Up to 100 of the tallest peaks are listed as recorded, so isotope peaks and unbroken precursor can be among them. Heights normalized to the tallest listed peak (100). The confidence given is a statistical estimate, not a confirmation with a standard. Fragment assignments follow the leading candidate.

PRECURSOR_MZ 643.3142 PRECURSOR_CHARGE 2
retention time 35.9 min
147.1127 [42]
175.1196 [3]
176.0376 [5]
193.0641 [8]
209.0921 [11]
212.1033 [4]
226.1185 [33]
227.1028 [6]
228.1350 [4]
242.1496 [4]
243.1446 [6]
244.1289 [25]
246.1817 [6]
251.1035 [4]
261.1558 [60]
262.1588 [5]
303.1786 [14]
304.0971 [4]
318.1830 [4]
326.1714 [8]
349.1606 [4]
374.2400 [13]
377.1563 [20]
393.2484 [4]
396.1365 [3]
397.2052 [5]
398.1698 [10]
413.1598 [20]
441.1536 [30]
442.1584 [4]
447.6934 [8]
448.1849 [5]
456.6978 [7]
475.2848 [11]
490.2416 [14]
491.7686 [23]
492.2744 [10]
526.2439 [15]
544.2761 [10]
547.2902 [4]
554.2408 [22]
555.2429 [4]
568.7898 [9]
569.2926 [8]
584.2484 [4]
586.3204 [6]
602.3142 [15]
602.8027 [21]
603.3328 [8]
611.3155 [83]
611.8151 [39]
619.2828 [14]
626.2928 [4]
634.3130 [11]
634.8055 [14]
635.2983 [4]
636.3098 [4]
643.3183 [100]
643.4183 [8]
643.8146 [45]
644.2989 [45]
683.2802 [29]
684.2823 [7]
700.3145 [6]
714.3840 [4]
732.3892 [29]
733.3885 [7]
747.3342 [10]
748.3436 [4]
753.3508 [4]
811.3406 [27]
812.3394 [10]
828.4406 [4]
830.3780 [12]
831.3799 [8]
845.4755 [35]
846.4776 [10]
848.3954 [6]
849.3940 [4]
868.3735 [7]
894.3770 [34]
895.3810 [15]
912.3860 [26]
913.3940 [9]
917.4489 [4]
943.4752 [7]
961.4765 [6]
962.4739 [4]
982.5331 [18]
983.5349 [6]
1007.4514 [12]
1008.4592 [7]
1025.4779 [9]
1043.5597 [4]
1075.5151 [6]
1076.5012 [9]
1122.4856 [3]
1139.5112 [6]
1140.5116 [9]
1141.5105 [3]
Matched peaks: 147.1127 = y1; 261.1558 = y2; 374.2400 = y3; 475.2848 = y4; 732.3892 = y6; 845.4755 = y7; 982.5331 = y8; 491.7686 = y8^2; 176.0376 = b1; 304.0971 = b2; 441.1536 = b3; 554.2408 = b4; 683.2802 = b5; 811.3406 = b6; 912.3860 = b7; 456.6978 = b7^2; 1025.4779 = b8; 1139.5112 = b9; 243.1446 = y2-H2O; 244.1289 = y2-NH3; 586.3204 = y5-NH3; 714.3840 = y6-H2O; 828.4406 = y7-NH3; 547.2902 = y9-NH3^2; 377.1563 = b3-CH4SO; 490.2416 = b4-CH4SO; 619.2828 = b5-CH4SO; 848.3954 = b7-CH4SO; 894.3770 = b7-H2O; 447.6934 = b7-H2O^2; 448.1849 = b7-NH3^2; 961.4765 = b8-CH4SO; 1007.4514 = b8-H2O; 1075.5151 = b9-CH4SO; 1122.4856 = b9-NH3; 413.1598 = a3; 526.2439 = a4; 611.3155 = precursor-CH4SO^2; 634.3130 = precursor-H2O^2; 634.8055 = precursor-NH3^2; 643.3183 = precursor^2; 228.1350 = internal-LN; 262.1588 = y2 13C; 442.1584 = b3 13C; 492.2744 = y8^2 13C; 555.2429 = b4 13C; 611.8151 = precursor-CH4SO^2 13C; 643.8146 = precursor^2 13C; 684.2823 = b5 13C; 733.3885 = y6 13C; 812.3394 = b6 13C; 846.4776 = y7 13C; 849.3940 = b7-CH4SO 13C; 895.3810 = b7-H2O 13C; 913.3940 = b7 13C; 962.4739 = b8-CH4SO 13C; 983.5349 = y8 13C; 1008.4592 = b8-H2O 13C; 1140.5116 = b9 13C; 1141.5105 = b9 13C2
Candidate sequences:
1) [+27.9949]-M[+15.9949]QHLEQTLNK	90%
Molecular formula: C53H88N16O19S
Mass error: +0.5 ppm
Share of listed intensity explained: 75%
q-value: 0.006
Measured neutral mass: 1284.614 Da
Order not shown by the fragments: none

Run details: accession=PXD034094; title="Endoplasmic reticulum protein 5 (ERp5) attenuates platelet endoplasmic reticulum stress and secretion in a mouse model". The biological source of the sample is Mus musculus. Experimental condition: genotype: wild type; material: platelet releasate; treatment: thrombin 0.5 U/ml; time: 5 min; sex: male. The peptides result from digestion with trypsin. MS2 spectra: HCD, acquired on Q Exactive HF.